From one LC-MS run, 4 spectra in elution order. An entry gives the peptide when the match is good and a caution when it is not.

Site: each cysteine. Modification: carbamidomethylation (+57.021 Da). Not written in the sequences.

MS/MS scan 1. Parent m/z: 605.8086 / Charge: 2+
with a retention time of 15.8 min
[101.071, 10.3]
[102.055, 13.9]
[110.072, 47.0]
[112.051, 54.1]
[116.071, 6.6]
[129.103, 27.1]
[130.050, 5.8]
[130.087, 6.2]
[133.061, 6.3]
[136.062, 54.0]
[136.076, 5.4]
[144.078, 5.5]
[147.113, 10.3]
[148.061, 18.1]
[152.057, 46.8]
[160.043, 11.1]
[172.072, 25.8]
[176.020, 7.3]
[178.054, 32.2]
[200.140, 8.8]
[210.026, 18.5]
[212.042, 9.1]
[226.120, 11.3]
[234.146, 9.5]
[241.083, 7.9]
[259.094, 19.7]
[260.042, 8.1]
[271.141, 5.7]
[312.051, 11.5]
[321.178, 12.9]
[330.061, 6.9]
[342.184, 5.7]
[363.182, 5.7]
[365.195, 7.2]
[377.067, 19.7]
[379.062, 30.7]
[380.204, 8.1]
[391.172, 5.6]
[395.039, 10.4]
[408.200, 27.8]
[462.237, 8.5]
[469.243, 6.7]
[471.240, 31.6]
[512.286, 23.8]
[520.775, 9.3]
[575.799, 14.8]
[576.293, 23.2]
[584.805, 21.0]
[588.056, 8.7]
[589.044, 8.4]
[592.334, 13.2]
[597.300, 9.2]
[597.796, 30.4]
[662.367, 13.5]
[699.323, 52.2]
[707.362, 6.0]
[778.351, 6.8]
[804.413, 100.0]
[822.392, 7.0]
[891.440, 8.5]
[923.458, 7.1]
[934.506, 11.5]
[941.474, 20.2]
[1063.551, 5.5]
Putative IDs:
1. AKSPQPPVEEE | 60%
Fragment ions:
m/z 148.061: y1 +E
m/z 699.323: y6
m/z 200.140: b2 +AK
m/z 512.286: b5 +SPQ
m/z 934.506: b9
m/z 1063.551: b10 +E
m/z 130.050: y1-H2O
m/z 259.094: y2-H2O
m/z 101.071: Imm-Q
m/z 102.055: Imm-E

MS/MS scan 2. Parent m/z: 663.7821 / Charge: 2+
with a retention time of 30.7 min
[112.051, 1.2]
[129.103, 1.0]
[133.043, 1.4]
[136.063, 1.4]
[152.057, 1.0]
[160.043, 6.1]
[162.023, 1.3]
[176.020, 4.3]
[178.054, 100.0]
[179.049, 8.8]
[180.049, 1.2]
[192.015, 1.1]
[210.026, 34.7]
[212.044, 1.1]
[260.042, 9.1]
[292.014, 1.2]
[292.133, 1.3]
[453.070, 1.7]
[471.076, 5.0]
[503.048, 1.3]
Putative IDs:
1. GIVEQCCTSIC | 60%
Fragment ions:
m/z 179.049: y1 +C
m/z 292.133: y2 +I
m/z 133.043: Imm-C(cam)

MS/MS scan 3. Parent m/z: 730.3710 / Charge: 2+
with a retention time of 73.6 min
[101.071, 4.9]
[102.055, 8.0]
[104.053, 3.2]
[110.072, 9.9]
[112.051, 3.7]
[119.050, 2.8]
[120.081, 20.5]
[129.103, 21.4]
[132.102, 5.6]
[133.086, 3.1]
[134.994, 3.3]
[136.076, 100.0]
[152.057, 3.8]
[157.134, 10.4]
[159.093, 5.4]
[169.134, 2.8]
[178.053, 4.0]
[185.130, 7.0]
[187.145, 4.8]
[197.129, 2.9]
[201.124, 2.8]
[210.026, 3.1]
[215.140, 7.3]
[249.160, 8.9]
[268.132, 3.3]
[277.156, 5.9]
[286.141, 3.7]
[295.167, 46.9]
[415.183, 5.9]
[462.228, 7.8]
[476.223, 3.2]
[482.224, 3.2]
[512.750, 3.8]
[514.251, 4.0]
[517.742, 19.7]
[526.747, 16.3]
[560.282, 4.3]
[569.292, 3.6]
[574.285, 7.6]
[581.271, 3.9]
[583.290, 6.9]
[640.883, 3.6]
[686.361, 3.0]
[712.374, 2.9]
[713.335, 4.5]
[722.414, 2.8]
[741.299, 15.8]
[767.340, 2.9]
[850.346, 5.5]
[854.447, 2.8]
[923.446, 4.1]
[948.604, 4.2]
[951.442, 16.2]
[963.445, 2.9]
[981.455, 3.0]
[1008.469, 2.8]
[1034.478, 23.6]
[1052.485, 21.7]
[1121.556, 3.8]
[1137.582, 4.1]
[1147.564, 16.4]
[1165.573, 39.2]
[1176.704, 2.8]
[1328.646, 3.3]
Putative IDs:
1. ALGSDHCPITLYL | 99%
Modified residues: only the fixed ones
Chemical formula: C65H102N16O20S
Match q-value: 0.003
Order taken from the database: A1-L2, G3-H6, P8-I9
Fragment ions:
m/z 132.102: y1 +L
m/z 295.167: y2 +Y
m/z 185.130: b2 +AL
m/z 581.271: b6
m/z 741.299: b7 +C
m/z 951.442: b9 +PI
m/z 476.223: b9²⁺
m/z 1052.485: b10 +T
m/z 526.747: b10²⁺
m/z 1165.573: b11 +L
m/z 583.290: b11²⁺
m/z 1328.646: b12 +Y
m/z 277.156: y2-H2O
m/z 1034.478: b10-H2O
m/z 517.742: b10-H2O²⁺
m/z 1147.564: b11-H2O
m/z 574.285: b11-H2O²⁺
m/z 157.134: a2
m/z 923.446: a9
m/z 1137.582: a11
m/z 187.145: internal IT-CO
m/z 197.129: internal IT-H2O
m/z 215.140: internal IT
m/z 110.072: Imm-H
m/z 136.076: Imm-Y

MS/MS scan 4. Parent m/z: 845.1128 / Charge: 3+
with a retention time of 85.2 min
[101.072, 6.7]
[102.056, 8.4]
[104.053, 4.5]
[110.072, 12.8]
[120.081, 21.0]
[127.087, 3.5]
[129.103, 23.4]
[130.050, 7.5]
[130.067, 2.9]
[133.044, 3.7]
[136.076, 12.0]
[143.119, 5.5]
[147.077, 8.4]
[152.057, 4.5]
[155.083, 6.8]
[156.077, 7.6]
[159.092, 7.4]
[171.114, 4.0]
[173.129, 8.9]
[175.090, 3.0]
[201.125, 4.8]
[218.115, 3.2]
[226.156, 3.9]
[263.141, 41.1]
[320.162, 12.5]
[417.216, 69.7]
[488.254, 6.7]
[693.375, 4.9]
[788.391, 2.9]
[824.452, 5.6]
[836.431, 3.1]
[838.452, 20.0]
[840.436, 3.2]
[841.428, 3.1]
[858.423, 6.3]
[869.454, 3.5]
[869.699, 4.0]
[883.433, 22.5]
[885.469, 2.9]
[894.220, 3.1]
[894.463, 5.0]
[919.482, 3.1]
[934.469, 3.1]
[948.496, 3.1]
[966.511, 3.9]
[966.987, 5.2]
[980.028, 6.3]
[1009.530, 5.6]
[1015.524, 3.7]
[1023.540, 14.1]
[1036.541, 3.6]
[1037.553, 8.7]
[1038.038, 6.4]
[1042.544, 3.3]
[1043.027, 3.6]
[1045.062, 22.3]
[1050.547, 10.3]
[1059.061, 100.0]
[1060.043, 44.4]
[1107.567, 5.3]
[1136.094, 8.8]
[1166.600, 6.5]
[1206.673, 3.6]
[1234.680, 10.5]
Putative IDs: unknown

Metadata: The sample under study is from Homo sapiens. Cleavage enzyme: trypsin. Instrument for these spectra: Orbitrap Exploris 480.